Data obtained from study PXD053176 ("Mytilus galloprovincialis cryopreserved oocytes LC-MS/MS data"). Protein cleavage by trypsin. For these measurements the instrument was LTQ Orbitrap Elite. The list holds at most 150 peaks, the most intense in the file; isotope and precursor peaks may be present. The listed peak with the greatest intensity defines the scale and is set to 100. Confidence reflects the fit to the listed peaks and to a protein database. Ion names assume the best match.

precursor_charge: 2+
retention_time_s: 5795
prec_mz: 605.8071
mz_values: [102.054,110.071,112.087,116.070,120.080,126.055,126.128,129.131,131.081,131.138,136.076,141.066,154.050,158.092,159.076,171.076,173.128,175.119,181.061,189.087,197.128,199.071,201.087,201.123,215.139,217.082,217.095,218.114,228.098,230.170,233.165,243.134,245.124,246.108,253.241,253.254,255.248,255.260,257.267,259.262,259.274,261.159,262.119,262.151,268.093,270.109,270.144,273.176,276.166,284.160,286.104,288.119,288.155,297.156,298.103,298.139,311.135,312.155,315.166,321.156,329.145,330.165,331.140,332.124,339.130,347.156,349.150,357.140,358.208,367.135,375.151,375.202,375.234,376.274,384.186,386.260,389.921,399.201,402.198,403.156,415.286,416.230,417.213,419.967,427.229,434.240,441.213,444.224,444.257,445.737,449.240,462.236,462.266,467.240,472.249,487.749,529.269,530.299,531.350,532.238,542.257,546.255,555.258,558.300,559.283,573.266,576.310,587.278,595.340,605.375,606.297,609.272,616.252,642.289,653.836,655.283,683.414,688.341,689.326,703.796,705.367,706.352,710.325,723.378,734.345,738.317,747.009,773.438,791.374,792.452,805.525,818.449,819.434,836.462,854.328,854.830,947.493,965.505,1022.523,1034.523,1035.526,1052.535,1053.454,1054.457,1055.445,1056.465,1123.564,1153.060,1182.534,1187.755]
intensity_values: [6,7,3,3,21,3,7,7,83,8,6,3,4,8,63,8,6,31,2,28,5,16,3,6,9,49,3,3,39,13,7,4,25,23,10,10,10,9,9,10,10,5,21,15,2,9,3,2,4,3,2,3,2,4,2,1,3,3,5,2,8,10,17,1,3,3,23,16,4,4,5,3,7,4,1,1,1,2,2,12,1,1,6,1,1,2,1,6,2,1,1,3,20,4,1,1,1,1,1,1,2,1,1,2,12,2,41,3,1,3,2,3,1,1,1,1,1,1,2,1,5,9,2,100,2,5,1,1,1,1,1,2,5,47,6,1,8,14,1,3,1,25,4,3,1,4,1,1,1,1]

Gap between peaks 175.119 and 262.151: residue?
Gap of 87.032 observed, consistent with residue mass 87.032 for serine (S).

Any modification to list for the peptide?
No, none to report.

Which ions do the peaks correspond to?
102.054  imm E
112.087  imm R-NH3
120.080  imm F
126.128  reporter
129.131  reporter
131.138  reporter
141.066  b2-H2O+
158.092  y1-NH3+
159.076  b2+
173.128  internal-SI-CO
175.119  y1+
189.087  internal-SE-CO
199.071  internal-SE-H2O
201.123  internal-SI
215.139  internal-EI-CO
217.082  internal-SE
218.114  a3+
228.098  b3-H2O+
233.165  internal-IF-CO
243.134  internal-EI
245.124  y2-NH3+
246.108  b3+
261.159  internal-IF
262.119  internal-FN
262.151  y2+
270.109  internal-ASE-H2O
270.144  internal-SIS-H2O
288.119  internal-ASE
288.155  internal-SIS
297.156  internal-NSI-H2O
312.155  internal-SEI-H2O
315.166  internal-NSI
330.165  internal-SEI
331.140  internal-FNS-H2O
347.156  a4+
349.150  internal-FNS
357.140  b4-H2O+
358.208  y3-NH3+
375.151  b4+
375.202  internal-IFN
375.234  y3+
402.198  internal-NSIS
444.257  y4-H2O+
462.236  internal-IFNS
462.266  y4+
558.300  y5-H2O+
559.283  y5-NH3+
576.310  y5+
705.367  y6-H2O+
706.352  y6-NH3+
723.378  y6+
818.449  y7-H2O+
819.434  y7-NH3+
836.462  y7+
947.493  y8-H2O+
965.505  y8+
1034.523  y9-H2O+
1035.526  y9-H2O+ isotope
1052.535  y9+
1123.564  y10+

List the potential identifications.
SASEIFNSISR
Assignment confidence: 99%
Next best: none in contention

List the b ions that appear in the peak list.
b2, b3 and b4.

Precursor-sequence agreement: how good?
The error is +0.6 ppm, given a calculated m/z of 605.8068.

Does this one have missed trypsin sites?
Count: 0.

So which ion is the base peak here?
The signal at m/z 723.378 corresponds to y6+, namely the last 6 residues (FNSISR), charge 1+.